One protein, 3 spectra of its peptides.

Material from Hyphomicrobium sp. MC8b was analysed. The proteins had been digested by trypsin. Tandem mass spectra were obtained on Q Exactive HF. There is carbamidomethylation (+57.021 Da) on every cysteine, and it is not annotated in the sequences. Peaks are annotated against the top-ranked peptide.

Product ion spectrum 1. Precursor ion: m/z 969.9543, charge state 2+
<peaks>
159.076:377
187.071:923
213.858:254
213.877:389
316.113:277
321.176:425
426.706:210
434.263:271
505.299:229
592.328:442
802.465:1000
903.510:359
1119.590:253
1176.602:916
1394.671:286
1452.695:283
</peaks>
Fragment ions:
y3	321.176
y4	434.263
y5	505.299
y6	592.328
y8	802.465
y9	903.510
y11	1119.590
y12	1176.602
y14	1394.671
b2	187.071
b3	316.113
a2	159.076
Assignment: GEEATGSMGTDTPISALSSK (0.99)

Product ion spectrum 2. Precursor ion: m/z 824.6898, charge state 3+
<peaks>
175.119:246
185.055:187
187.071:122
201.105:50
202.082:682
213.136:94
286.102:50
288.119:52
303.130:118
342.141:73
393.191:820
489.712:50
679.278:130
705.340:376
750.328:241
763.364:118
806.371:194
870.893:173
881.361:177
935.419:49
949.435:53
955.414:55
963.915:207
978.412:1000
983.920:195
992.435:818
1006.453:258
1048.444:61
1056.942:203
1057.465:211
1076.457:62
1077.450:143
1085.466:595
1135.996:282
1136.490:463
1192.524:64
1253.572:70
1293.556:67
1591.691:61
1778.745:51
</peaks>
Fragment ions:
y1	175.119
y3	393.191
y6	679.278
y7	750.328
y8	881.361
y9	978.412
y9^2	489.712
y11	1253.572
y12^2	705.340
y14^2	806.371
y15^2	870.893
y16^2	935.419
y17^2	963.915
y18^2	992.435
y19^2	1056.942
y20^2	1085.466
y21^2	1135.996
b2	202.082
b3	303.130
b15	1591.691
y17-NH3^2	955.414
y18-NH3^2	983.920
y19-NH3^2	1048.444
y20-H2O^2	1076.457
b2-NH3	185.055
b3-NH3	286.102
b4-H2O	342.141
int(GE)	187.071
int(TGE)	288.119
y21^2+i	1136.490
Assignment: SNTGEGGEESDRFKPMANGDSMR (0.99)

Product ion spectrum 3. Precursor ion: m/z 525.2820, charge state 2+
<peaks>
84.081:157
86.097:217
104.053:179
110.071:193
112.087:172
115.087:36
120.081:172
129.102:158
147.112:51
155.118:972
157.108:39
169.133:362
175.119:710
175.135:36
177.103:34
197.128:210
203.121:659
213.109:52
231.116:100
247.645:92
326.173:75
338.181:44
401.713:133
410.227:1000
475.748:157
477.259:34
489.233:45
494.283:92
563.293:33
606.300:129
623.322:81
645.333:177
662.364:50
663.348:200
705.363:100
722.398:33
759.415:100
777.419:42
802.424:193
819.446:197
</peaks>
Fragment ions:
y1	175.119
y3	494.283
y4	623.322
y5	722.398
y6	819.446
y6^2	410.227
y7^2	475.748
b2	231.116
y1-H2O	157.108
y3-NH3	477.259
y4-NH3	606.300
y5-NH3	705.363
y6-NH3	802.424
y6-NH3^2	401.713
a2	203.121
int(PV-CO)	169.133
int(PV)	197.128
int(PVE)	326.173
int(PVEY)	489.233
int(PVEYR)	645.333
Imm-M	104.053
Imm-R-NH3	112.087
Assignment: VMPVEYRR (0.99)

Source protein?
Glutamate synthase [NADPH] large chain (SAMN04488557_0569, A0A1I7MWJ5, Hyphomicrobium facile).